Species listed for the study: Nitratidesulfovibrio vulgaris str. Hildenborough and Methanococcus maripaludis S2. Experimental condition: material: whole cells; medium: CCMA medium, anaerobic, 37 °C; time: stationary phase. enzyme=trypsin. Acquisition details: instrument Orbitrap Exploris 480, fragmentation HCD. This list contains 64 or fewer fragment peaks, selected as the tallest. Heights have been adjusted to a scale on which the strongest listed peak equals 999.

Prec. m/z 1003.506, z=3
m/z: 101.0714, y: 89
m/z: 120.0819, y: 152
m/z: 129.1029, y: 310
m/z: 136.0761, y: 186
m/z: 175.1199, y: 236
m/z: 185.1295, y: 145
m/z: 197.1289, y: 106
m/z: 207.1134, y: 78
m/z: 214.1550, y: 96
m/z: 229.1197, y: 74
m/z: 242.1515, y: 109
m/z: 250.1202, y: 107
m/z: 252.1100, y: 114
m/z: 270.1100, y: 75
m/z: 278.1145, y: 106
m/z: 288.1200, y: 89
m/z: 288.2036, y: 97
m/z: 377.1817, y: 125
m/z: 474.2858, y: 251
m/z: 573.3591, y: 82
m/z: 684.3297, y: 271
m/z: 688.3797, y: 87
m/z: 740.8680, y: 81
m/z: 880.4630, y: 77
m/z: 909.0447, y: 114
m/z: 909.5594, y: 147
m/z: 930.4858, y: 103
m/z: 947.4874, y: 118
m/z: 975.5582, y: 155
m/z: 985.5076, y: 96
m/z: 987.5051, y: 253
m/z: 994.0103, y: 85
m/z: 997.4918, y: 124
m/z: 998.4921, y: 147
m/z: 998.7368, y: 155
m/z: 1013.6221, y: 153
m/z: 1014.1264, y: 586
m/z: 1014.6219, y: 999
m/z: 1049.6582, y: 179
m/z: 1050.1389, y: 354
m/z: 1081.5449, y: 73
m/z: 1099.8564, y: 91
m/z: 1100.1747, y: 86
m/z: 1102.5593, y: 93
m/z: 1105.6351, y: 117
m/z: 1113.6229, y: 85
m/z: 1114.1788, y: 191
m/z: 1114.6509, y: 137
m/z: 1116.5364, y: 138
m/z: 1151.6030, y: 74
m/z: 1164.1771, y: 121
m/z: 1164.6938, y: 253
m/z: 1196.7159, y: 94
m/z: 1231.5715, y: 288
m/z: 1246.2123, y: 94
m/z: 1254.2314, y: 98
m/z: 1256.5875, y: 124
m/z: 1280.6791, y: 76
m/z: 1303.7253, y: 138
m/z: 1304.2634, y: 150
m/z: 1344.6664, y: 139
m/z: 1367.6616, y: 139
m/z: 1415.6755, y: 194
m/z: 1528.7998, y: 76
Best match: NYVEAEKIYEQILALDEGNQDVWLR
Posterior probability: 99%
Modifications: none
Chemical formula: C135H206N34O44
Theoretical neutral mass: 3007.4927 Da
Matched intensity: 34%
Cleavages seen: 16 of 24
Precursor neutral mass: 3007.496 Da
Peak identities: 175.1199 (y1), 288.2036 (y2), 474.2858 (y3), 573.3591 (y4), 688.3797 (y5), 930.4858 (y7), 987.5051 (y8), 1116.5364 (y9), 1231.5715 (y10), 1344.6664 (y11), 1415.6755 (y12), 1528.7998 (y13), 278.1145 (b2), 377.1817 (b3), 947.4874 (b8), 1367.6616 (b11), 684.3297 (b11^2), 740.8680 (b12^2), 880.4630 (b15-18^2), 250.1202 (a2), 997.4918 (precursor-18^3), 101.0714 (Q immonium), 136.0761 (Y immonium)